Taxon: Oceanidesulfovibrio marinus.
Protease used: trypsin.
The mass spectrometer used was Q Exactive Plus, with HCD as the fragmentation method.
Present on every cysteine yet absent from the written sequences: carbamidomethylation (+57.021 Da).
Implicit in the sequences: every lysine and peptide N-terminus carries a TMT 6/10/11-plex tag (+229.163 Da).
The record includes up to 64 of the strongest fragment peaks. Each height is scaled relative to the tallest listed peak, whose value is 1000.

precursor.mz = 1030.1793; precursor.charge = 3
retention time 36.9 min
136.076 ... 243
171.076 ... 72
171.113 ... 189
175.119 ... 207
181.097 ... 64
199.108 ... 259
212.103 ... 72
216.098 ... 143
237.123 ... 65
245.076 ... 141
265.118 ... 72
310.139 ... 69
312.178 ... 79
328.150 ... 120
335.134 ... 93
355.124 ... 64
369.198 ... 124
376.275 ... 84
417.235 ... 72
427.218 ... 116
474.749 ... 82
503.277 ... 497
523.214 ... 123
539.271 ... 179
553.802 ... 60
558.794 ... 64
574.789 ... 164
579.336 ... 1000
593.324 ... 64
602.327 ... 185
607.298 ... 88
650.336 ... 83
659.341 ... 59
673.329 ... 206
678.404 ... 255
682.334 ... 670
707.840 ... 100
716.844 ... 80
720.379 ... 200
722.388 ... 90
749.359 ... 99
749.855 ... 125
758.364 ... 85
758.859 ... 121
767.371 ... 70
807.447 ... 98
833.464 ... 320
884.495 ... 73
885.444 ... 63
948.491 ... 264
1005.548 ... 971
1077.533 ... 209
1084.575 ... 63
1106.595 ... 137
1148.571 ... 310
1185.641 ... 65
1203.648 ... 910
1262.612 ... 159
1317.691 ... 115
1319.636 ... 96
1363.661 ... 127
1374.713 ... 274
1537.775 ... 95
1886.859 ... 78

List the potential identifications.
TM[+15.9949]ELLDEANTSTYGNPTPTEVPLGHR - 99%

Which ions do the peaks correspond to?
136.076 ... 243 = imm(Y)
171.076 ... 72 = n/a
171.113 ... 189 = internal LG
175.119 ... 207 = y1+
181.097 ... 64 = internal PT-H2O
199.108 ... 259 = internal PT
212.103 ... 72 = internal NP
216.098 ... 143 = internal NT
237.123 ... 65 = internal TY-CO
245.076 ... 141 = internal DE
265.118 ... 72 = internal TY
310.139 ... 69 = internal PTE-H2O
312.178 ... 79 = y2+
328.150 ... 120 = internal PTE
335.134 ... 93 = internal YGN
355.124 ... 64 = n/a
369.198 ... 124 = y3+
376.275 ... 84 = n/a
417.235 ... 72 = n/a
427.218 ... 116 = internal PTEV
474.749 ... 82 = n/a
503.277 ... 497 = y9++
523.214 ... 123 = n/a
539.271 ... 179 = n/a
553.802 ... 60 = y10++
558.794 ... 64 = n/a
574.789 ... 164 = n/a
579.336 ... 1000 = y5+
593.324 ... 64 = y11-H2O++
602.327 ... 185 = y11++
607.298 ... 88 = b3+
650.336 ... 83 = n/a
659.341 ... 59 = n/a
673.329 ... 206 = n/a
678.404 ... 255 = y6+
682.334 ... 670 = n/a
707.840 ... 100 = n/a
716.844 ... 80 = n/a
720.379 ... 200 = b4+
722.388 ... 90 = n/a
749.359 ... 99 = n/a
749.855 ... 125 = n/a
758.364 ... 85 = n/a
758.859 ... 121 = n/a
767.371 ... 70 = n/a
807.447 ... 98 = y7+
833.464 ... 320 = b5+
884.495 ... 73 = b6-CH4SO+
885.444 ... 63 = n/a
948.491 ... 264 = b6+
1005.548 ... 971 = y9+
1077.533 ... 209 = b7+
1084.575 ... 63 = b8-CH4SO+
1106.595 ... 137 = y10+
1148.571 ... 310 = b8+
1185.641 ... 65 = y11-H2O+
1203.648 ... 910 = y11+
1262.612 ... 159 = b9+
1317.691 ... 115 = y12+
1319.636 ... 96 = n/a
1363.661 ... 127 = b10+
1374.713 ... 274 = y13+
1537.775 ... 95 = y14+
1886.859 ... 78 = n/a

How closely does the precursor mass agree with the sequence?
The error is +4.5 ppm relative to the theoretical m/z of 1030.1747.